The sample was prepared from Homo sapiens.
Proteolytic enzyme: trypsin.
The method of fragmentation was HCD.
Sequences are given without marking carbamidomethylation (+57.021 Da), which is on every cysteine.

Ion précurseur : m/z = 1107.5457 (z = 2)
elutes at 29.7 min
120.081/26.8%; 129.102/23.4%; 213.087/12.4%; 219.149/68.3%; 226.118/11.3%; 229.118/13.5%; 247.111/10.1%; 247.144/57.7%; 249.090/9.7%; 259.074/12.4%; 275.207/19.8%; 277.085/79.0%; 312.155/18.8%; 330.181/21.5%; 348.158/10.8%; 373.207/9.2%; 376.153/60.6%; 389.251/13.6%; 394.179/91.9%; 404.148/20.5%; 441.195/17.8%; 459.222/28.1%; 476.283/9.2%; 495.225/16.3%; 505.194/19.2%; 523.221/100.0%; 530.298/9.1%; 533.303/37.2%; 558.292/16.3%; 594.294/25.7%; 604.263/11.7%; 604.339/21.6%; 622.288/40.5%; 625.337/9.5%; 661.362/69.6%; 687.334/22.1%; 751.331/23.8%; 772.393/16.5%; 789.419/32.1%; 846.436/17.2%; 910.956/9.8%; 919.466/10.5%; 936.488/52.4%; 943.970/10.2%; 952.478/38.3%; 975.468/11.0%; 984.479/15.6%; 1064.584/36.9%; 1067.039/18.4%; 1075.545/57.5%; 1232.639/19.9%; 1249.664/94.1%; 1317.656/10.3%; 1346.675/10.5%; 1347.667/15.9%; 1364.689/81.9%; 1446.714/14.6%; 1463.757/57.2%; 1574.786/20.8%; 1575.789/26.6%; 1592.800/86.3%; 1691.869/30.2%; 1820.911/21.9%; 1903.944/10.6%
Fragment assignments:
- y_2, 275.207
- y_3, 389.251
- y_4, 476.283
- y_5, 533.303
- y_6, 604.339
- y_7, 661.362
- y_8, 789.419
- y_9, 936.488
- y_10, 1064.584
- y_12, 1249.664
- y_12 2+, 625.337
- y_13, 1364.689
- y_14, 1463.757
- y_15, 1592.800
- y_16, 1691.869
- y_16 2+, 846.436
- y_17, 1820.911
- y_17 2+, 910.956
- y_18 2+, 984.479
- b_2, 247.144
- b_3, 394.179
- b_4, 523.221
- b_5, 622.288
- b_6, 751.331
- y_1-H2O, 129.102
- y_8-NH3, 772.393
- y_9-NH3, 919.466
- y_12-NH3, 1232.639
- y_13-H2O, 1346.675
- y_13-NH3, 1347.667
- y_15-H2O, 1574.786
- y_18-CH4SO, 1903.944
- y_18-CH4SO 2+, 952.478
- y_18-H2O 2+, 975.468
- b_3-CH4SO, 330.181
- b_4-CH4SO, 459.222
- b_5-CH4SO, 558.292
- b_6-CH4SO, 687.334
- a_2, 219.149
- a_4, 495.225
- a_5, 594.294
- prec-CH4SO 2+, 1075.545
- int(EV), 229.118
- int(VM(ox)), 247.111
- int(M(ox)E-CO), 249.090
- int(M(ox)E-H2O), 259.074
- int(M(ox)E), 277.085
- int(VM(ox)E), 376.153
- int(M(ox)EVE), 505.194
- imm F, 120.081
- y_15-H2O 13C, 1575.789
Peptide call: FVM(ox)EVEVDGQKFQGAGSNKK
Estimated confidence: high
PTMs: oxidation on M3; Elemental formula: C96H152N26O32S; Monoisotopic mass: 2213.0787 Da; Intensity explained: 91%; Bonds covered: 16 of 19; Protein match: Interleukin enhancer-binding factor 3 (ILF3, Q12906); Location: 555-574; Measured neutral mass: 2213.077 Da